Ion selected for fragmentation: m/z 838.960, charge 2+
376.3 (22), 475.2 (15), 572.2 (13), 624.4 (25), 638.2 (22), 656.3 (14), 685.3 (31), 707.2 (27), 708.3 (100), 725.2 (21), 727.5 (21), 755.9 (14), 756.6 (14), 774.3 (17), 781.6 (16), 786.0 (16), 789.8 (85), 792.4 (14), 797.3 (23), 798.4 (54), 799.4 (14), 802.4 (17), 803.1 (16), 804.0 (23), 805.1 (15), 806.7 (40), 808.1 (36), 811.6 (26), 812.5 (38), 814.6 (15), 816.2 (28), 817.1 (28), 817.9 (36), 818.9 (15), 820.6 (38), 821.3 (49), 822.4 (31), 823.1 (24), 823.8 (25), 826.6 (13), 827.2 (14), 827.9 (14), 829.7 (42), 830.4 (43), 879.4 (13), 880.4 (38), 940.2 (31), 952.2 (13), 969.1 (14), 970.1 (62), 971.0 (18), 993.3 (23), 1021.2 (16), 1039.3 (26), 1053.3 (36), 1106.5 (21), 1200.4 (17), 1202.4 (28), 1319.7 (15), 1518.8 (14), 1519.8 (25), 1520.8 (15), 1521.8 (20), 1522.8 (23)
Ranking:
* (+229.16)-NMYSTNIFTK(+229.16)	near certain, 99%
PTMs: a TMT 6/10/11-plex tag on the N-terminus and a TMT 6/10/11-plex tag on K10 | Elemental formula: C70[13C]8H123N15[15N]2O21S | Explained intensity: 22% | Observed mass: 1675.905 Da | Order not shown by the fragments: N1-M2, T5-N6
Annotation:
376.3 22 y(1)
475.2 15 b(2)
572.2 13 unknown
624.4 25 y(3)
638.2 22 b(3)
656.3 14 unknown
685.3 31 unknown
707.2 27 b(4)-H2O
708.3 100 unknown
725.2 21 b(4)
727.5 21 unknown
755.9 14 unknown
756.6 14 unknown
774.3 17 unknown
781.6 16 unknown
786.0 16 unknown
789.8 85 unknown
792.4 14 unknown
797.3 23 unknown
798.4 54 unknown
799.4 14 unknown
802.4 17 unknown
803.1 16 unknown
804.0 23 unknown
805.1 15 unknown
806.7 40 unknown
808.1 36 b(5)-H2O
811.6 26 unknown
812.5 38 unknown
814.6 15 unknown
816.2 28 unknown
817.1 28 unknown
817.9 36 unknown
818.9 15 unknown
820.6 38 unknown
821.3 49 unknown
822.4 31 unknown
823.1 24 unknown
823.8 25 unknown
826.6 13 unknown
827.2 14 unknown
827.9 14 unknown
829.7 42 precursor-H2O++
830.4 43 unknown
879.4 13 unknown
880.4 38 unknown
940.2 31 b(6)
952.2 13 y(6)
969.1 14 unknown
970.1 62 unknown
971.0 18 unknown
993.3 23 unknown
1021.2 16 unknown
1039.3 26 y(7)
1053.3 36 b(7)
1106.5 21 unknown
1200.4 17 b(8)
1202.4 28 y(8)
1319.7 15 unknown
1518.8 14 unknown
1519.8 25 unknown
1520.8 15 unknown
1521.8 20 unknown
1522.8 23 unknown

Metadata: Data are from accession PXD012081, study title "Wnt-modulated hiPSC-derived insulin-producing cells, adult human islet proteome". The biological source of the sample is Homo sapiens. Conditions of this sample: run type: fraction series; material: hiPSC-derived pancreatic endocrine cells and adult pancreatic islets (mixed in TMT pool); extract: basic pH reversed-phase peptide fraction. Proteolysis was carried out with trypsin. The instrument in this experiment was Orbitrap Fusion; ions were fragmented by CID. Fragments were measured at unit resolution, so match them within 0.5 m/z.